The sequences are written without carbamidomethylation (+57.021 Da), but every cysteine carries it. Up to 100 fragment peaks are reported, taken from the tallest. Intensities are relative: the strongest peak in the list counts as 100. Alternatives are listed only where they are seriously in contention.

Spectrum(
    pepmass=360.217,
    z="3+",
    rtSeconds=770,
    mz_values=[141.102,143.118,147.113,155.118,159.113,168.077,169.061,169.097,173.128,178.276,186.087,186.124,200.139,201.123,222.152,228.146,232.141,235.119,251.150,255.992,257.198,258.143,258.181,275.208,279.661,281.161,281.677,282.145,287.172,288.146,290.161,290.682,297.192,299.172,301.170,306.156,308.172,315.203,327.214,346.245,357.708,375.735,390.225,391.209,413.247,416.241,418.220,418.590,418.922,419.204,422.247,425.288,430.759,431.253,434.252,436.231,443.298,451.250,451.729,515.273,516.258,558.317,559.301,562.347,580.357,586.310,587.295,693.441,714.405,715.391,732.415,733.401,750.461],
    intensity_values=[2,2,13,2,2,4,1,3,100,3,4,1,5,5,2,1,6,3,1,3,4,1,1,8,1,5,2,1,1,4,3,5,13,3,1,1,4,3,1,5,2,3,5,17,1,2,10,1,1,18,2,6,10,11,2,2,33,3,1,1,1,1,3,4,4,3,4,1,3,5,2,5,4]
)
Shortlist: {"SIQGIHPAKK": "99%"}
Formula: C48H83N15O13; Monoisotopic mass: 1077.6295 Da; Bond coverage: 8 of 9; Neutral mass: 1077.629 Da; Stretches of unproven order: S1-I2
Fragment matches: 141.102 internal-PA-CO | 147.113 y1 | 169.097 internal-PA | 173.128 a2 | 186.087 internal-QG | 200.139 internal-AK | 201.123 b2 | 222.152 y4++ | 235.119 internal-HP | 251.150 internal-IH | 257.198 y2-H2O | 258.181 y2-NH3 | 275.208 y2 | 290.682 y5++ | 297.192 internal-PAK | 299.172 internal-IQG | 306.156 internal-HPA | 308.172 internal-GIH | 346.245 y3 | 375.735 y7++ | 425.288 y4-H2O | 431.253 y8-NH3++ | 434.252 internal-HPAK | 436.231 internal-QGIH | 443.298 y4 | 580.357 y5 | 693.441 y6 | 715.391 b7-H2O | 733.401 b7 | 750.461 y7

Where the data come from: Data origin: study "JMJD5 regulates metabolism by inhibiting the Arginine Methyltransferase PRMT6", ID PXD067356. The study covers Homo sapiens and Mus musculus. Experimental condition: genotype: JMJD5 catalytically dead mutant. Enzyme used for proteolysis: trypsin. Setup: Orbitrap Fusion Lumos, HCD.